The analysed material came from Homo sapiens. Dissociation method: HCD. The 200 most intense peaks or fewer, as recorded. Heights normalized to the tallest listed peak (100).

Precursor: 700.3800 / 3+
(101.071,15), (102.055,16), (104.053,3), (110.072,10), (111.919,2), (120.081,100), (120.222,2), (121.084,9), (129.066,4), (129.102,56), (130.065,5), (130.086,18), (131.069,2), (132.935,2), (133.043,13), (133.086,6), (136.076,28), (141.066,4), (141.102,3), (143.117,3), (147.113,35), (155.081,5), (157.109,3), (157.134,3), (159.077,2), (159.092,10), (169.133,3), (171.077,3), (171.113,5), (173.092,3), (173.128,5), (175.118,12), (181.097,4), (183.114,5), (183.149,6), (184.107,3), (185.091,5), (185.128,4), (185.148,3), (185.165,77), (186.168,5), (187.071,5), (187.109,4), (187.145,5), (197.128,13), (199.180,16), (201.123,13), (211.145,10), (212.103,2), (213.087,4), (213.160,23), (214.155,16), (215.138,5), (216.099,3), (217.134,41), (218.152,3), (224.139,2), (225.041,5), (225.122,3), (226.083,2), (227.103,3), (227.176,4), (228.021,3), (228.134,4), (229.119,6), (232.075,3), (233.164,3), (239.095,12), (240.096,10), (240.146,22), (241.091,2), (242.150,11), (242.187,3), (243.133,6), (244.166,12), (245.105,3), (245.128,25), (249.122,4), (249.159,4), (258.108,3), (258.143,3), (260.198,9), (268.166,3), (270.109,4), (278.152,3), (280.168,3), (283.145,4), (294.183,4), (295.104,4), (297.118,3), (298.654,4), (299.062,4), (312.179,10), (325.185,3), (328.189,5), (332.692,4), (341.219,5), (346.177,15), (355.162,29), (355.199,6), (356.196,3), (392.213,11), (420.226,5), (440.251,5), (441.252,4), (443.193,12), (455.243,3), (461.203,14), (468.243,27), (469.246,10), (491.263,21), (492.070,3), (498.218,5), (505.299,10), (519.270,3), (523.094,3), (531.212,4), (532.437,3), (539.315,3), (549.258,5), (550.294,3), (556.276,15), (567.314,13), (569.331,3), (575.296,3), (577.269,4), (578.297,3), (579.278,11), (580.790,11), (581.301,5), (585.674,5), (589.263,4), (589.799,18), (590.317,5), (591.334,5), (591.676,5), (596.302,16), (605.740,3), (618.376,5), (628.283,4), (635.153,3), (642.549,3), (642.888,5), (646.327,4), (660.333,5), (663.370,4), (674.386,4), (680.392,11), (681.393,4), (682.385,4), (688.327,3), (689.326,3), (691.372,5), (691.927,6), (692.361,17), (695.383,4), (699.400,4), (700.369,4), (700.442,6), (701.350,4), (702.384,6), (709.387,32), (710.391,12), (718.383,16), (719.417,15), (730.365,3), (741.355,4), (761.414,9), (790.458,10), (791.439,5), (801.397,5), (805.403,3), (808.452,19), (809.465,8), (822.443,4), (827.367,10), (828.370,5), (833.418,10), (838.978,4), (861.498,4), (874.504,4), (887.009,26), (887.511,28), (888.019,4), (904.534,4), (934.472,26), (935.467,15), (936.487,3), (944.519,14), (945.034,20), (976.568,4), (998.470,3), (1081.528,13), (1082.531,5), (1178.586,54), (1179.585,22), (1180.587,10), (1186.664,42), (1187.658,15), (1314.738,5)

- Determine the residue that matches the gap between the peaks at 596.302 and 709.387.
  Taking the difference yields 113.085, in agreement with leucine or isoleucine (L/I), residue mass 113.084.

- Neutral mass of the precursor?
  2098.118 Da, found by subtracting 1.00728 from the m/z and multiplying the difference by 3.

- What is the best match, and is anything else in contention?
  QLPEQIVIPFTDQVAC[Carbamidomethyl]LK, very strong

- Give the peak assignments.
  101.07,a1
102.06,imm E
120.08,imm F
121.08,imm F 13C
129.10,y1-H2O
130.09,y1-NH3
133.04,imm C(cam)
147.11,y1
214.16,a2
224.14,b2-H2O
225.12,b2-NH3
242.15,b2
242.19,y2-H2O
260.20,y2
341.22,internal-QIV
346.18,internal-PFT
355.16,internal-PEQ
420.23,y3
440.25,a4
461.20,internal-PFTD
468.24,b4
469.25,b4 13C
491.26,y4
567.31,internal-PEQIV
578.30,b5-H2O
579.28,b5-NH3
580.79,y10-H2O^2
589.26,internal-PFTDQ
589.80,y10^2
596.30,b5
680.39,internal-PEQIVI
681.39,a6
688.33,internal-PFTDQV
689.33,internal-PFTDQV 13C
691.37,b6-H2O
692.36,b6-NH3
709.39,b6
710.39,b6 13C
718.38,y6
791.44,b7-NH3
808.45,b7
833.42,y7
934.47,y8
1081.53,y9
1082.53,y9 13C
1178.59,y10
1179.59,y10 13C
1180.59,y10 13C2
Looks chimeric with: VIDPFTIKPLDAATIISSAK (3+), giving b2 213.16, y2 218.15, b3 328.19, y4 392.21, y5 505.30, y9 861.50, y12 1186.66